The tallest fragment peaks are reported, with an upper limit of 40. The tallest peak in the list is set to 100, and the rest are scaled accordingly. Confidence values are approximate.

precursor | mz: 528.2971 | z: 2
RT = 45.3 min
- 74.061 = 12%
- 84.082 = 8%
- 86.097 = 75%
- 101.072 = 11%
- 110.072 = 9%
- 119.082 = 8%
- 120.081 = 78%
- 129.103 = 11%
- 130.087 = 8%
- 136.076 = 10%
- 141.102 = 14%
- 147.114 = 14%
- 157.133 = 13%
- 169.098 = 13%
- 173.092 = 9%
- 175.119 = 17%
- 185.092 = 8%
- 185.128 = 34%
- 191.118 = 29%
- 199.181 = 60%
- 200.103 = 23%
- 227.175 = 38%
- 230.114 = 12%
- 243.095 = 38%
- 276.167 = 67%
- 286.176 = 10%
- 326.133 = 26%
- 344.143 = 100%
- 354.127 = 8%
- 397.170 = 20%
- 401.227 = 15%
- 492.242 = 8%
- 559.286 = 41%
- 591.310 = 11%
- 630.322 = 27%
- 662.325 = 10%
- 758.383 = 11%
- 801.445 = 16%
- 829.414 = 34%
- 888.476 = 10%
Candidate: LLAQAPADTR (very strong)
Modifications: none
Formula: C45H78N14O15
Monoisotopic mass: 1054.5771 Da
Bond coverage: 6 of 9
Observed mass: 1054.580 Da
Termini: one end was not made by the enzyme
Residues whose order the peaks leave open: P6-D8
Identified fragments: y_1 175.12 | y_2 276.17 | y_5 559.29 | y_6 630.32 | y_7 758.38 | y_8 829.41 | b_2 227.18 | a_2 199.18 | imm. T 74.06 | imm. L/I 86.10 | imm. Q 101.07

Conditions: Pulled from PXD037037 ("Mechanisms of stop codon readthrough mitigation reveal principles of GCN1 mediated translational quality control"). Organisms in this study: Caenorhabditis elegans and Homo sapiens. Enzyme: trypsin. Fragmentation: HCD; instrument: Q Exactive HF.